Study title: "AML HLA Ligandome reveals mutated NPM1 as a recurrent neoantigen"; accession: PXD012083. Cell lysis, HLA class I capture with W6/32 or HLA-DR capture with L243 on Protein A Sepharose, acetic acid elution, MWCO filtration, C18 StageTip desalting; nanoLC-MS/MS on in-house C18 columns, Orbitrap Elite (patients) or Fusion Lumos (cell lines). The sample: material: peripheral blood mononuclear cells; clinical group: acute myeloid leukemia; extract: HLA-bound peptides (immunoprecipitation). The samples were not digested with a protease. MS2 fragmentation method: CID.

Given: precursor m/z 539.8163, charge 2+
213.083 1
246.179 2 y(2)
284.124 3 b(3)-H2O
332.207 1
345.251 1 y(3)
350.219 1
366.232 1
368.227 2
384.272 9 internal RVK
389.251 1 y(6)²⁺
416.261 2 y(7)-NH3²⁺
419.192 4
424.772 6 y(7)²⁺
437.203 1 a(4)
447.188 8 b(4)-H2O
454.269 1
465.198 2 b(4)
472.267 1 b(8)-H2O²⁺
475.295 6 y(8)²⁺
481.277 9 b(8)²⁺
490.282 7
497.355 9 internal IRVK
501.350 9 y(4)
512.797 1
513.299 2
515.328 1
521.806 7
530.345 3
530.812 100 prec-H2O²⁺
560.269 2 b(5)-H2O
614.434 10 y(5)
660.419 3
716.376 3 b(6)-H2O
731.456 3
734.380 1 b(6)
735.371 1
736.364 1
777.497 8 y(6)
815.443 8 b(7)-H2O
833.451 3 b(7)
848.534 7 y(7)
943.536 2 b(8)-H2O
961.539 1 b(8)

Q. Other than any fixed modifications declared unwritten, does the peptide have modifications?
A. No, none to report.

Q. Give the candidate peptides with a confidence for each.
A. ETAYIRVKV
Assignment confidence: very high, 99%

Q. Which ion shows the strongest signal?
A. That peak, m/z 530.812, is prec-H2O²⁺: the whole peptide after loss of water.